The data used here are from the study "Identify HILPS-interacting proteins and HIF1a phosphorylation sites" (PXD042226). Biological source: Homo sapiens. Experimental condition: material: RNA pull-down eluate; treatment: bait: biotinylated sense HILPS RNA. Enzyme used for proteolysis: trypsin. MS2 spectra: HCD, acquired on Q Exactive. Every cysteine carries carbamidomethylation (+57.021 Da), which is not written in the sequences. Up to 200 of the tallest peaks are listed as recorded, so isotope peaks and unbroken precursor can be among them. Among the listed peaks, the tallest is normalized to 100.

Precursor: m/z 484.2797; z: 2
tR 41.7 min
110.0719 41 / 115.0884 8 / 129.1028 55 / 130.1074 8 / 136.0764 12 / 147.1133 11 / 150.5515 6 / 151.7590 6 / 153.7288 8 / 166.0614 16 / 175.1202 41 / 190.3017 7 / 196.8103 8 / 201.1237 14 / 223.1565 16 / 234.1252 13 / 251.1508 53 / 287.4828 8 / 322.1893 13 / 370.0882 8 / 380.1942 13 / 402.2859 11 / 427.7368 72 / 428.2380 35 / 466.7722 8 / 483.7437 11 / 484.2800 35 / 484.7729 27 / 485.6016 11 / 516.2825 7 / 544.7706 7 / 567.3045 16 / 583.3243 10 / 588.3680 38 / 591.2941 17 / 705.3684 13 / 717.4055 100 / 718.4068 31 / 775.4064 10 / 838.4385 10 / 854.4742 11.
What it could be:
#1 LHEWVKR (99%)
Modified residues: none; Formula: C45H70N14O10; Mass error: +5.1 ppm; Share of listed intensity explained: 59%; Bonds covered: 5 of 6; Source protein: Constitutive coactivator of PPAR-gamma-like protein 1 (FAM120A, Q9NZB2); Taxon: Homo sapiens; Order taken from the database: V5-K6
Peak identities: [(175.1202, "y1"), (402.2859, "y3"), (588.3680, "y4"), (717.4055, "y5"), (854.4742, "y6"), (427.7368, "y6^2"), (251.1508, "b2"), (380.1942, "b3"), (223.1565, "a2"), (484.2800, "precursor^2"), (110.0719, "immonium H"), (428.2380, "y6^2 isotope"), (718.4068, "y5 isotope")]